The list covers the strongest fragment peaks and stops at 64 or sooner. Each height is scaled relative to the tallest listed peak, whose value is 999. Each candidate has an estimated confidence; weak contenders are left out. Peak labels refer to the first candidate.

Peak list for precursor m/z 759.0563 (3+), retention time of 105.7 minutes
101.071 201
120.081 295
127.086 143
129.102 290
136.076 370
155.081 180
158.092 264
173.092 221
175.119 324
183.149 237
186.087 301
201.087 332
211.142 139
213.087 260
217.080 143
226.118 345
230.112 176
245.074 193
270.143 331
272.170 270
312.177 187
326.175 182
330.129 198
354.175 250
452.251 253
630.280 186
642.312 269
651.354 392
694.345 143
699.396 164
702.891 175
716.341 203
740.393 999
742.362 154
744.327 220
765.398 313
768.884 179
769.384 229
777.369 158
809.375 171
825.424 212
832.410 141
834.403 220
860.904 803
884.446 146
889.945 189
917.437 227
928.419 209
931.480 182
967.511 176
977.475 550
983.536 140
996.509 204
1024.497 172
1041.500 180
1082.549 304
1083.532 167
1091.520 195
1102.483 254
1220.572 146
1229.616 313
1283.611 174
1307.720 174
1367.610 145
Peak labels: 175.119 (y1 +R), 694.345 (y6), 809.375 (y7 +D), 1024.497 (y9 +SK), 768.884 (y14++), 825.424 (y15++ +I), 889.945 (y16++ +E), 230.112 (b2 +QT), 977.475 (b19++), 158.092 (y1-NH3), 213.087 (b2-NH3), 101.071 (a1), 120.081 (imm(F)), 769.384 (y14++ 13C)
Potential peptides:
1) QTGPIEIGNIDLSKDGSEVFR 90%
Mods: none
Precursor error: -0.9 ppm
Intensity explained: 21%
Precursor neutral mass: 2274.147 Da
Likely also present: STVFDNLPEELPR/2 at m/z 758.89, with 272.170 (y2), 740.393 (y6), 777.369 (b7), 967.511 (y8), 1082.549 (y9), 1229.616 (y10)

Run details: Peptides were produced with trypsin as the protease. How were the spectra acquired? On Orbitrap Exploris 480, using HCD.